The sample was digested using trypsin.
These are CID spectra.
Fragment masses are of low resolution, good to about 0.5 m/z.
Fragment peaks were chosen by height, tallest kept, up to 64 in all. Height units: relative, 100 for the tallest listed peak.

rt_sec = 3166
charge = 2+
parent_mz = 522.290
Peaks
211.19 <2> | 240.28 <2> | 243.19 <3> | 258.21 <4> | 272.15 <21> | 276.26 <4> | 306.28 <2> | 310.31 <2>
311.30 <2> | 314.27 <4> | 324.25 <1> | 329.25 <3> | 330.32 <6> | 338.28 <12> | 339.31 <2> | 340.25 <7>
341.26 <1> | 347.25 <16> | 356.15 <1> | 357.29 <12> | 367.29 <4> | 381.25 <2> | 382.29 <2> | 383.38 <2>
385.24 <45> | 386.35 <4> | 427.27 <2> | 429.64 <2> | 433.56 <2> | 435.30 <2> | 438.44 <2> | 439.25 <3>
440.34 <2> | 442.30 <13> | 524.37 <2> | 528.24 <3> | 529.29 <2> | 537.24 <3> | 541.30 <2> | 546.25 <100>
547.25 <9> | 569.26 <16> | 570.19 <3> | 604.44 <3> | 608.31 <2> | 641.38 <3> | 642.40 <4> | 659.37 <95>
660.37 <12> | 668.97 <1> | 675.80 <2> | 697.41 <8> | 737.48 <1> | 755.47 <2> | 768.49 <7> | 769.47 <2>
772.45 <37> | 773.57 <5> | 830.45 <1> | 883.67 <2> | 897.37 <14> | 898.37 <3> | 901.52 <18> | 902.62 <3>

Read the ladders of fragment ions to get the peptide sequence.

Since the precursor at m/z 522.290 has charge 2+, its neutral mass is 1042.565 Da.

Here is the y series, read from the C-terminus and starting from water plus a proton (19.018):
y2 276.26: +257.24 = tentatively A + W, or C(+57.02) + P, or E + K/Q, or R + T, order unknown
y3 347.25: +70.99 = A
y5 546.25: +199.00 = tentatively A + K/Q, order unknown
y6 659.37: +113.12 = L/I
y7 772.45: +113.08 = L/I
y8 901.52: +129.07 = E
Delta mass, final y ion to intact peptide (MH+): 142.05 = maybe A + A

b series, N-terminal end first, starting from the mass of a proton (1.007):
b ion 272.15: +271.14 = tentatively D + R, order unknown
b ion 385.24: +113.09 = L/I
b ion 569.26: +184.02 = tentatively A + L/I, or P + S, order unknown
b ion 697.41: +128.15 = K/Q
b ion 768.49: +71.08 = A
b ion 897.37: +128.88 = E
Gap from the last b ion to MH+ - H2O: 128.19 = K/Q

From b 569.26, y 546.25 and the neutral mass: 70.93 = A

So far the sequence reads [gap 142.05]ELLA(K/Q)AE(K/Q), with masses in place of the unread parts. L = Leu or Ile.

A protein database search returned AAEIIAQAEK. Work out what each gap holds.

The gap of 142.05 is AA, calculated 142.074.
Total: 1042.566 Da calculated, 1042.565 Da from the precursor.

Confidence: near certain, 99%
Interpreted peaks: 258.21 is y2-H2O | 272.15 is b3 | 276.26 is y2 | 329.25 is y3-H2O | 347.25 is y3 | 357.29 is a4 | 367.29 is b4-H2O | 385.24 is b4 | 386.35 is b4 isotope | 442.30 is y8-H2O 2+ | 528.24 is y5-H2O | 546.25 is y5 | 547.25 is y5 isotope | 569.26 is b6 | 570.19 is b6 isotope | 641.38 is y6-H2O | 642.40 is y6-NH3 | 659.37 is y6 | 660.37 is y6 isotope | 697.41 is b7 | 768.49 is b8 | 769.47 is b8 isotope | 772.45 is y7 | 773.57 is y7 isotope | 897.37 is b9 | 898.37 is b9 isotope | 901.52 is y8 | 902.62 is y8 isotope